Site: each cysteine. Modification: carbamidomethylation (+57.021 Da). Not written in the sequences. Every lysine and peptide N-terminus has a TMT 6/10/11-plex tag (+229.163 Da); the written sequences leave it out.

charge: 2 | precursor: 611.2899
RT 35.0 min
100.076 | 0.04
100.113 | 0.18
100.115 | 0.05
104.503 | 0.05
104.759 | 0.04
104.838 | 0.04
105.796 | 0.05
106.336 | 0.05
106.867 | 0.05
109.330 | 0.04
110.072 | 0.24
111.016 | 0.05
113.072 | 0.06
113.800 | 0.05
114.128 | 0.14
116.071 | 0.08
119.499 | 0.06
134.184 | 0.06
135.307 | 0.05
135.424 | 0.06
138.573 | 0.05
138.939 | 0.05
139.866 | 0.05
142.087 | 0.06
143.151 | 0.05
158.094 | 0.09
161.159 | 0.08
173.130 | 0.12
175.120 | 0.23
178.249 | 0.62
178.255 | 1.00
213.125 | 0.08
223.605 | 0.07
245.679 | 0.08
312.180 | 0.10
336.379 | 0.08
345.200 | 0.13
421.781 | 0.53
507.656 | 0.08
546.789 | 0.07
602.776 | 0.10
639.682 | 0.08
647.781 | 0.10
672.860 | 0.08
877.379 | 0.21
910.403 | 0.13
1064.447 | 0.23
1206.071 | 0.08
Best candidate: DCYQNHR (80%); alternatively something unlisted (20%)
Neutral mass: 1220.565 Da
Assignments: 175.120 [y1], 312.180 [y2], 877.379 [y6], 345.200 [b1], 910.403 [b5], 158.094 [y1-NH3], 602.776 [precursor-NH3++], 110.072 [imm H]

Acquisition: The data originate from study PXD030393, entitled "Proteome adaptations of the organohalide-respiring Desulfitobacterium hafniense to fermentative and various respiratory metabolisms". Organism of origin: Desulfitobacterium hafniense DCB-2. The protease here was trypsin. Fragmentation by HCD; spectra measured on Orbitrap Fusion Lumos.